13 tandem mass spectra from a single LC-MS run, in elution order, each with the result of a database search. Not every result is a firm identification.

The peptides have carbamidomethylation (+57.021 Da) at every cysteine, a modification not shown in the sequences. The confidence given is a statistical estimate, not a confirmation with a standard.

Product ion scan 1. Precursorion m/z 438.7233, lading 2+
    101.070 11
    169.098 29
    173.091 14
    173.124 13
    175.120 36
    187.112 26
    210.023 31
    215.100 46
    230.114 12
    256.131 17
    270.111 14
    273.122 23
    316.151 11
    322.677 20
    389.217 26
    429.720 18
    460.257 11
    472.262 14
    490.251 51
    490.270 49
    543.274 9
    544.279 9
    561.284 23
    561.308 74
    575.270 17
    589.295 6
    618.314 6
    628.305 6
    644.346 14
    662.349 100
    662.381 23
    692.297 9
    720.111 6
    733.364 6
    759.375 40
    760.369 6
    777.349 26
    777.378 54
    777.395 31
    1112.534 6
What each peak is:
m/z 175.12: y1 +R
m/z 389.22: y3 +VD
m/z 490.27: y4 +T
m/z 561.31: y5 +A
m/z 662.35: y6 +T
m/z 777.38: y7 +D
m/z 215.10: b2 +VD
m/z 316.15: b3 +T
m/z 273.12: y2-17
m/z 472.26: y4-18
m/z 544.28: y5-17
m/z 644.35: y6-18
m/z 322.68: y6-18^2
m/z 759.38: y7-18
m/z 187.11: a2
m/z 429.72: p-18^2
m/z 173.09: internal TA
Suggested sequence: VDTATVDR, 0.95

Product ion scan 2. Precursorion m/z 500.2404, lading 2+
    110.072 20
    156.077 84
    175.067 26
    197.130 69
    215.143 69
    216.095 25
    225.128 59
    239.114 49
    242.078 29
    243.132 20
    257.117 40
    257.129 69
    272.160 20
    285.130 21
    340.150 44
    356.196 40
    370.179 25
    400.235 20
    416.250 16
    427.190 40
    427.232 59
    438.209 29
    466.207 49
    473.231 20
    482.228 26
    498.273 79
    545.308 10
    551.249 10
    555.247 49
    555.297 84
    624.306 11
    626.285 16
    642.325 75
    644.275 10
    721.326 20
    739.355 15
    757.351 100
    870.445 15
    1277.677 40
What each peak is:
m/z 156.08: y1 +H
m/z 257.13: y2 +T
m/z 356.20: y3 +V
m/z 427.23: y4 +A
m/z 498.27: y5 +A
m/z 555.30: y6 +G
m/z 642.33: y7 +S
m/z 757.35: y8 +D
m/z 870.45: y9 +L
m/z 243.13: b2 +EL
m/z 239.11: y2-18
m/z 624.31: y7-18
m/z 739.36: y8-18
m/z 370.18: y8-18^2
m/z 225.13: b2-18
m/z 340.15: b3-18
m/z 427.19: b4-18
m/z 555.25: b6-18
m/z 626.29: b7-18
m/z 215.14: a2
m/z 272.16: internal AVT
m/z 110.07: imm(H)
Suggested sequence: ELDSGAAVTH, 0.99

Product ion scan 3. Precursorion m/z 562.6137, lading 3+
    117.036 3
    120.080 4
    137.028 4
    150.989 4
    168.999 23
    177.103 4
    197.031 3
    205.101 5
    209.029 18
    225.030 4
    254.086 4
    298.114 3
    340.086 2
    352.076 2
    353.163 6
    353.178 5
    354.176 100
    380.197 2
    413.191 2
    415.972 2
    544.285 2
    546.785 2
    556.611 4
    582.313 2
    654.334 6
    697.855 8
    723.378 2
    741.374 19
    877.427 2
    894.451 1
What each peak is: no ion series assigned
Suggested sequence: none found

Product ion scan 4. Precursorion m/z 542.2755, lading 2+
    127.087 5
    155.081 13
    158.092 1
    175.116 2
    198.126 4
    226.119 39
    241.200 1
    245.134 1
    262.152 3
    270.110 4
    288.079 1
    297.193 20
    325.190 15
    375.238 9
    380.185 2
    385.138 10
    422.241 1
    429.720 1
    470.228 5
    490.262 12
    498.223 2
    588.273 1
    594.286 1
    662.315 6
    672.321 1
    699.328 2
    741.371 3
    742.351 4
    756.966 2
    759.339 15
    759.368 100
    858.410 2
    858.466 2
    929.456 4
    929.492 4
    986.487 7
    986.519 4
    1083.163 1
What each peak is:
m/z 175.12: y1 +R
m/z 262.15: y2 +S
m/z 375.24: y3 +L
m/z 490.26: y4 +D
m/z 662.32: y6 +GD
m/z 759.37: y7 +P
m/z 380.19: y7^2
m/z 429.72: y8^2 +V
m/z 929.46: y9 +A
m/z 986.49: y10 +G
m/z 155.08: b2 +PG
m/z 226.12: b3 +A
m/z 325.19: b4 +V
m/z 422.24: b5 +P
m/z 594.29: b7 +GD
m/z 158.09: y1-17
m/z 588.27: y5-17
m/z 742.35: y7-17
m/z 127.09: a2
m/z 198.13: a3
m/z 297.19: a4
m/z 270.11: internal PGD
m/z 385.14: internal PGDD
m/z 498.22: internal PGDDL
Suggested sequence: PGAVPGDDLSR, 0.90

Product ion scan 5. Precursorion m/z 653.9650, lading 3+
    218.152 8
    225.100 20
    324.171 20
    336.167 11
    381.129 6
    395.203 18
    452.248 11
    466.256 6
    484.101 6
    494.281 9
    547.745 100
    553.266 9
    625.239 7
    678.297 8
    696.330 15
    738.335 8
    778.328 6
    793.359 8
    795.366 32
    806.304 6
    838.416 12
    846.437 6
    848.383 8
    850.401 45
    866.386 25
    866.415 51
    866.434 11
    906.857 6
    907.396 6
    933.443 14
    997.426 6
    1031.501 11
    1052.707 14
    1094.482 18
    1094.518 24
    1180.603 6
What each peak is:
m/z 218.15: y2 +AK
m/z 452.25: y4 +YA
m/z 696.33: y6 +DE
m/z 793.36: y7 +P
m/z 850.40: y8 +G
m/z 997.43: y9 +M(ox)
m/z 1094.48: y10 +P
m/z 547.75: y10^2
m/z 225.10: b2 +SH
m/z 324.17: b3 +V
m/z 395.20: b4 +A
m/z 494.28: b5 +V
m/z 738.34: b7 +ED
m/z 795.37: b8 +G
m/z 866.39: b9 +A
m/z 907.40: b18^2
m/z 678.30: y6-18
m/z 848.38: b9-18
Suggested sequence: SHVAVEDGAPM(ox)GPDEYAAK, 0.99

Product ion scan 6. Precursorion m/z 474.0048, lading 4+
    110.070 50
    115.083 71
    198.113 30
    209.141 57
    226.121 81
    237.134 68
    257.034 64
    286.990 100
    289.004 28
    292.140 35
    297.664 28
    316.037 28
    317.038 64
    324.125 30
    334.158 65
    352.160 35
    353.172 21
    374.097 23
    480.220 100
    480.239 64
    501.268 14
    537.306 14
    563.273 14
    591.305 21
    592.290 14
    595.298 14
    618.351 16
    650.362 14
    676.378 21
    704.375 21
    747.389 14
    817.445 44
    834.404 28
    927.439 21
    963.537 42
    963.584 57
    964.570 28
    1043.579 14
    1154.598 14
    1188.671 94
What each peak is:
m/z 1188.67: y11
m/z 237.13: b2 +HV
m/z 352.16: b3 +D
m/z 480.22: b4 +Q
m/z 353.17: b6^2 +PQ
m/z 537.31: y10-18^2
m/z 650.36: y12-17^2
m/z 209.14: a2
m/z 292.14: internal PGH
m/z 110.07: imm(H)
Suggested sequence: HVDQPQPQPGHGELLIK, 0.85

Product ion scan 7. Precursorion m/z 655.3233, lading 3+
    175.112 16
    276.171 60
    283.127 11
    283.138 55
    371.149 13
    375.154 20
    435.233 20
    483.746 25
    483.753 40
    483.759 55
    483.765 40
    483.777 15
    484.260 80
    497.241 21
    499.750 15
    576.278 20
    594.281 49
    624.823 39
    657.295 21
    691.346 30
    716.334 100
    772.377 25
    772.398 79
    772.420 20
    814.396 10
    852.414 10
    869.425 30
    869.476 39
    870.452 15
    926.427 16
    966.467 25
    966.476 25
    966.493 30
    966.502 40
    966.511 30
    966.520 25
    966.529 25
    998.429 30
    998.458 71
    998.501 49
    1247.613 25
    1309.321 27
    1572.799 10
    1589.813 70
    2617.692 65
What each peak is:
m/z 276.17: y2 +TR
m/z 576.28: y5 +AND
m/z 772.40: y7 +PV
m/z 435.23: y8^2 +P
m/z 966.50: y9 +P
m/z 483.75: y9^2
m/z 624.82: y12^2 +PGQ
m/z 1589.81: y15 +PPF
m/z 375.15: b4
m/z 716.33: b7 +PPF
m/z 998.46: b10 +PGQ
m/z 852.41: y8-17
m/z 1572.80: y15-17
m/z 497.24: internal PVAND
Suggested sequence: TTGDPPFPGQPPPVANDTR, 0.90

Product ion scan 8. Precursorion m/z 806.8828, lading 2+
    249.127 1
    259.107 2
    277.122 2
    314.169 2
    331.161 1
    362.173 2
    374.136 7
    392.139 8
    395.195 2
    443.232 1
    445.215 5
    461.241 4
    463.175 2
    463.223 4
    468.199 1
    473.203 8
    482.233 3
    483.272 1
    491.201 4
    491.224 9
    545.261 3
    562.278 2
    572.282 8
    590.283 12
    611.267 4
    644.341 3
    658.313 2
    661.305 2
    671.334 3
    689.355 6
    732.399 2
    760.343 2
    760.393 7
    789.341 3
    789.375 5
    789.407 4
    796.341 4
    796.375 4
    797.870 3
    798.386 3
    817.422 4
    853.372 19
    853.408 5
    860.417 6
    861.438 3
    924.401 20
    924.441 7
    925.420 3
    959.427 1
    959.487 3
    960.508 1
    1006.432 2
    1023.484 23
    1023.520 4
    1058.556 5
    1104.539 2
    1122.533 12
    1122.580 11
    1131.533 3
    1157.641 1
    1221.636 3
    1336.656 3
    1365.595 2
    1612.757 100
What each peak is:
m/z 395.20: y3 +M(ox)TK
m/z 482.23: y4 +S
m/z 611.27: y5 +E
m/z 796.34: y7 +GQ
m/z 853.37: y8 +G
m/z 924.40: y9 +A
m/z 1023.48: y10 +V
m/z 1122.53: y11 +V
m/z 1221.64: y12 +V
m/z 1336.66: y13 +D
m/z 277.12: b2 +EF
m/z 392.14: b3 +D
m/z 590.28: b5 +VV
m/z 689.36: b6 +V
m/z 760.39: b7 +A
m/z 817.42: b8 +G
m/z 1131.53: b11 +GQE
m/z 1365.60: b13 +SM(ox)
m/z 789.38: y8-64
m/z 860.42: y9-64
m/z 1006.43: y10-17
m/z 1058.56: y11-64
m/z 1104.54: y11-18
m/z 259.11: b2-18
m/z 374.14: b3-18
m/z 473.20: b4-18
m/z 572.28: b5-18
m/z 671.33: b6-18
m/z 249.13: a2
m/z 797.87: p-18^2
m/z 1612.76: p
m/z 314.17: internal DVV
m/z 362.17: internal FDV
m/z 461.24: internal FDVV
Suggested sequence: EFDVVVAGGQESM(ox)TK, 0.99

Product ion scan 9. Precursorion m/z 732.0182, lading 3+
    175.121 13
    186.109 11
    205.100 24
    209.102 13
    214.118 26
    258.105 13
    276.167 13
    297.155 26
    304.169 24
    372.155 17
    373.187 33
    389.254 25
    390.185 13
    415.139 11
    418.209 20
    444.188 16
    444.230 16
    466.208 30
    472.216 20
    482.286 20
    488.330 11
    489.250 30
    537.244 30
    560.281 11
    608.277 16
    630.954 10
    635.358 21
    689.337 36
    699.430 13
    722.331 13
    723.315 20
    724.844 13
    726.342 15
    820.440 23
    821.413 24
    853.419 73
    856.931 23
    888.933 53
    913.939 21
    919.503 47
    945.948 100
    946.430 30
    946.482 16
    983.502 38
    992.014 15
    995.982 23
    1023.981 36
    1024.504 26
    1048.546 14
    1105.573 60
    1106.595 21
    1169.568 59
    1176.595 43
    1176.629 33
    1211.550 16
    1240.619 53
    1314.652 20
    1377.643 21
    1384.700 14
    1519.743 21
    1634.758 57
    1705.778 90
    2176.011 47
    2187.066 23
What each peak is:
m/z 175.12: y1 +R
m/z 389.25: y3 +TL
m/z 488.33: y4 +V
m/z 635.36: y5 +M(ox)
m/z 820.44: y7 +GQ
m/z 983.50: y8 +Y
m/z 1169.57: y10 +GE
m/z 1240.62: y11 +A
m/z 1377.64: y12 +H
m/z 689.34: y12^2
m/z 724.84: y13^2 +A
m/z 1519.74: y14 +A
m/z 1634.76: y15 +D
m/z 1705.78: y16 +A
m/z 853.42: y16^2
m/z 888.93: y17^2 +A
m/z 945.95: y18^2 +N
m/z 1023.98: y20^2 +GV
m/z 205.10: b2 +FG
m/z 304.17: b3 +V
m/z 418.21: b4 +N
m/z 489.25: b5 +A
m/z 560.28: b6 +A
m/z 1211.55: b13
m/z 919.50: y8-64
m/z 1048.55: y9-64
m/z 1105.57: y10-64
m/z 1384.70: y13-64
m/z 821.41: y16-64^2
m/z 856.93: y17-64^2
m/z 472.22: b5-17
m/z 276.17: a3
m/z 726.34: p-17^3
m/z 214.12: internal VN
m/z 372.16: internal NAAD
Suggested sequence: FGVNAADAAHAGEYGQM(ox)VTLR, 0.99

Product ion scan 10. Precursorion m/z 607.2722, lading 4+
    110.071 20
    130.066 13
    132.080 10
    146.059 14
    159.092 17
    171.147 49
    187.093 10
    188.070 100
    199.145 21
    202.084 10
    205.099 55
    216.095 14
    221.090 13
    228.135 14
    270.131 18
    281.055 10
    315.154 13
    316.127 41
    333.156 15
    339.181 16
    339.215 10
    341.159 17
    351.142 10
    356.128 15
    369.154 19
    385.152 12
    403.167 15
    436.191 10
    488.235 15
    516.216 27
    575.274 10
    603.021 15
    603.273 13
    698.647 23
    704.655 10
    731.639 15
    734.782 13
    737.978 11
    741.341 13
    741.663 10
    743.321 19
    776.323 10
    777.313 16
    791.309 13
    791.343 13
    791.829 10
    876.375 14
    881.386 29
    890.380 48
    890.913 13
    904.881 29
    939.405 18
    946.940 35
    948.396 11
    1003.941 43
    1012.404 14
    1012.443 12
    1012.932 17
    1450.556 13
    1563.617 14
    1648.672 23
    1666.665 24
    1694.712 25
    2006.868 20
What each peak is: no ion series assigned
Suggested sequence: unidentified

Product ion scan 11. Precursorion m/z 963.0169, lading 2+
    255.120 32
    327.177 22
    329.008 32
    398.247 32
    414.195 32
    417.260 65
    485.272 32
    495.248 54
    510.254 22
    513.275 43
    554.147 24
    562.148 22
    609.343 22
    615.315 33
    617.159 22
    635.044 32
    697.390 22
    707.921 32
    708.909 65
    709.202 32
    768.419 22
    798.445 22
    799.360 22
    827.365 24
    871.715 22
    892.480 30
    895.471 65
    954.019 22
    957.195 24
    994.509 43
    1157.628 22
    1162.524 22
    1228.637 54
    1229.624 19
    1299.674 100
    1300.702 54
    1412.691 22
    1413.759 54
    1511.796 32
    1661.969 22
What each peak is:
m/z 417.26: y3 +NKR
m/z 895.47: y7
m/z 1228.64: y10 +AYV
m/z 1299.67: y11 +A
m/z 1511.80: y13 +VL
m/z 414.20: b5
m/z 513.28: b6 +V
m/z 697.39: b8 +LA
m/z 768.42: b9 +A
m/z 495.25: b6-18
m/z 485.27: a6
m/z 954.02: p-18^2
Suggested sequence: DVGAAVLAAYVYSLDNKR, 0.90

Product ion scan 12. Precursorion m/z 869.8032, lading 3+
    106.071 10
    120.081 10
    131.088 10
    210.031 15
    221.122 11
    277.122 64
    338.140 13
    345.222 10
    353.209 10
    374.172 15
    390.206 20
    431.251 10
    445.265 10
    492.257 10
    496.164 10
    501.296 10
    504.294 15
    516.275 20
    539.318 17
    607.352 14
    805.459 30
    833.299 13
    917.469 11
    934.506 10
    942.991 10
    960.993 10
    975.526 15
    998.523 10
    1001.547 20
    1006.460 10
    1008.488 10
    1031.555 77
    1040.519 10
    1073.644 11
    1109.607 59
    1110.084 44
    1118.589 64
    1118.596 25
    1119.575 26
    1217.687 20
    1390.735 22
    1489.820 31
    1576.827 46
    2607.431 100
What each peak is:
m/z 345.22: y3 +LGR
m/z 805.46: y7
m/z 934.51: y8 +E
m/z 1031.56: y9 +P
m/z 516.28: y9^2
m/z 1118.59: y10 +S
m/z 1109.61: y21^2
m/z 277.12: b2 +FE
m/z 390.21: b3 +I
m/z 1390.74: b13
m/z 1489.82: b14 +V
m/z 1576.83: b15 +S
m/z 917.47: y8-17
m/z 374.17: internal PEF
m/z 504.29: internal PVVAH
m/z 120.08: imm(F)
Suggested sequence: FEIPVVAHPTDALVSPEFAIELGR, 0.90

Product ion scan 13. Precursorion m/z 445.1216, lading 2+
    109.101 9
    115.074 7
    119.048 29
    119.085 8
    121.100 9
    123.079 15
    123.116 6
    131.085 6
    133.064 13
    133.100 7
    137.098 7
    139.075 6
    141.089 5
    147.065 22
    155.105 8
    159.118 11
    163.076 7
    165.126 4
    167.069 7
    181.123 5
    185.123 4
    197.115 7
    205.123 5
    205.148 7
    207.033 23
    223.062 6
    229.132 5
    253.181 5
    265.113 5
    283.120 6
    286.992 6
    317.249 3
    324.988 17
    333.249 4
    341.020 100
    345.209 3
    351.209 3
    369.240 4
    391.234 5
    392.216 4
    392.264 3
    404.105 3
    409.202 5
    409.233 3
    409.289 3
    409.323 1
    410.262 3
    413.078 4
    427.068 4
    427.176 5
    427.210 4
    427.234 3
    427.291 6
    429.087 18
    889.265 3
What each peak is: no ion series assigned
Suggested sequence: unknown

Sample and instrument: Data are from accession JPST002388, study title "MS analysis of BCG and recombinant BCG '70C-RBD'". The study checks expression of a recombinant fusion protein (MPB70 C-terminal region with the SARS-CoV-2 spike receptor-binding domain) in Mycobacterium bovis BCG. Culture filtrate and cell lysate of parental BCG and recombinant BCG 70C-RBD were separated by SDS-PAGE, and bands near 40 and 60 kDa were analysed by LC-MS/MS. Sauton medium cultures; culture filtrate and cell lysate separated by SDS-PAGE; 40 and 60 kDa bands excised, reduced, alkylated, in-gel trypsin digestion; nanoLC on TripleTOF 5600+ in data-dependent mode. Recorded for this sample: organism: Mycobacterium bovis BCG; medium: Sauton medium; extract: SDS-PAGE gel band, in-gel trypsin digest. Digestion: trypsin. Instrument | TripleTOF 5600.